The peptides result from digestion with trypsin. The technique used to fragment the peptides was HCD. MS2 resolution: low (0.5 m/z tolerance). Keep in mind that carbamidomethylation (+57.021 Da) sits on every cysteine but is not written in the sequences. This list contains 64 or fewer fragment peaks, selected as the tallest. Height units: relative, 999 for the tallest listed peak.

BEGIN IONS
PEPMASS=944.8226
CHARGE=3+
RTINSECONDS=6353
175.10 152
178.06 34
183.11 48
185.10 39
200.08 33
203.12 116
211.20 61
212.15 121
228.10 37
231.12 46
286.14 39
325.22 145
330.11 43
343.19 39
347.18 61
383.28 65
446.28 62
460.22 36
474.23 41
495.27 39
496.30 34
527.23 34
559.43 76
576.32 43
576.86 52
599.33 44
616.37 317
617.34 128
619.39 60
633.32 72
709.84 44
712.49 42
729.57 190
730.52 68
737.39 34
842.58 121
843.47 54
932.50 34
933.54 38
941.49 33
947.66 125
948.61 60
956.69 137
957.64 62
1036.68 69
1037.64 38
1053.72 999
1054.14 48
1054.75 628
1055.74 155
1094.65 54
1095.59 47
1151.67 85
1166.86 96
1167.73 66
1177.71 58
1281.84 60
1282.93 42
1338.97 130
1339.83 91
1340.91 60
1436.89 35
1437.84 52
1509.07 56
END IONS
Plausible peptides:
  TEPLGDLHNEAFGLGDLPNLLGLVGDR	almost certain, 99%
Mods: none | Elemental formula: C125H198N34O41 | Calculated mass: 2831.4454 Da | Measured neutral mass: 2831.446 Da | Stretches of unproven order: T1-E2, P3-L7, H8-A11, G13-L14, G25-D26
Peaks accounted for: 175.10 = y1 | 203.12 = a2 | 231.12 = b2 | 347.18 = y3 | 446.28 = y4 | 559.43 = y5 | 616.37 = y6 | 617.34 = y6 isotope | 712.49 = y7-NH3 | 729.57 = y7 | 730.52 = y7 isotope | 842.58 = y8 | 843.47 = y8 isotope | 956.69 = y9 | 957.64 = y9 isotope | 1036.68 = y10-NH3 | 1037.64 = y10-NH3 isotope | 1053.72 = y10 | 1054.14 = y20++ | 1166.86 = y11 | 1167.73 = y11 isotope | 1177.71 = b11 | 1281.84 = y12 | 1282.93 = y12 isotope | 1338.97 = y13 | 1339.83 = y13 isotope | 1509.07 = y15